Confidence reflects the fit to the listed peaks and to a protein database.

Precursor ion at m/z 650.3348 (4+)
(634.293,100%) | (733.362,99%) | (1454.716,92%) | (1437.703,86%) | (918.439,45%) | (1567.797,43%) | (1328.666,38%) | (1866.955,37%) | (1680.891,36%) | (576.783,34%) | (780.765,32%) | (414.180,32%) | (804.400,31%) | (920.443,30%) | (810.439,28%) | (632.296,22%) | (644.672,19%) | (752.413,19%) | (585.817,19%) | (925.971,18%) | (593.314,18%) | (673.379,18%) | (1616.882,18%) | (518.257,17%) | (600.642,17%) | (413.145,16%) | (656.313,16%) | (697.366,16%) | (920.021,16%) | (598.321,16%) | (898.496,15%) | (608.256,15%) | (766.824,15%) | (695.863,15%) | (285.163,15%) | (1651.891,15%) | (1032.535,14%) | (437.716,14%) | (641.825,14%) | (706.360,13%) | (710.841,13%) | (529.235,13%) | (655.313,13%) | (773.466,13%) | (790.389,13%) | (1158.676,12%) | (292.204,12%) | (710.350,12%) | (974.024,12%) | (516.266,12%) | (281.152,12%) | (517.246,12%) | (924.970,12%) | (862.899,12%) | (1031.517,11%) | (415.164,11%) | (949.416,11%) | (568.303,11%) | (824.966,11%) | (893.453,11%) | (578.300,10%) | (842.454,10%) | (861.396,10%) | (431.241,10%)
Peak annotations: 431.241 is y3 | 568.303 is y4 | 810.439 is y6 | 1454.716 is y12 | 1567.797 is y13 | 1680.891 is y14 | 285.163 is b2 | 634.293 is b5 | 733.362 is b6 | 804.400 is b7 | 918.439 is b8 | 1031.517 is b9 | 516.266 is b9++ | 576.783 is y9-H2O++ | 655.313 is y11-NH3++ | 1437.703 is y12-NH3 | 1616.882 is y14-CH4SO | 924.970 is y16-NH3++ | 974.024 is y17-H2O++ | 706.360 is b13-NH3++ | 414.180 is internal EHF
Leading candidate: RQYGEVANLLQGVM[Oxidation]NVLEHFHK
Reliability: good
Alternative assignments: none
Elemental formula: C115H180N34O33S; Precursor mass error: -2.8 ppm; Matched intensity: 52%; Bonds covered: 10 of 21; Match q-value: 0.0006; Precursor neutral mass: 2597.310 Da; Order not fixed by the main ion series: R1-Q2, Y3-E5, Q11-V16, L17-E18, F20-K22

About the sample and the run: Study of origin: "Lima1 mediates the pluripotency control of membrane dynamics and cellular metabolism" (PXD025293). The sample derives from Mus musculus. Proximity-biotinylated lysates (1 mg) digested with LysC/trypsin; biotinylated peptides enriched with anti-biotin antibody beads; C18 Stage tips; nanoElute C18 90 min gradient; timsTOF Pro positive mode PASEF. Sample details: treatment: proximity-dependent biotinylation of Lima1 interactors; extract: anti-biotin antibody enrichment of biotinylated peptides. Peptides were generated by digestion with trypsin. The mass spectrometer used for acquisition was timsTOF Pro. Multiply charged fragments may be listed at their singly charged m/z, since the data were charge-deconvoluted.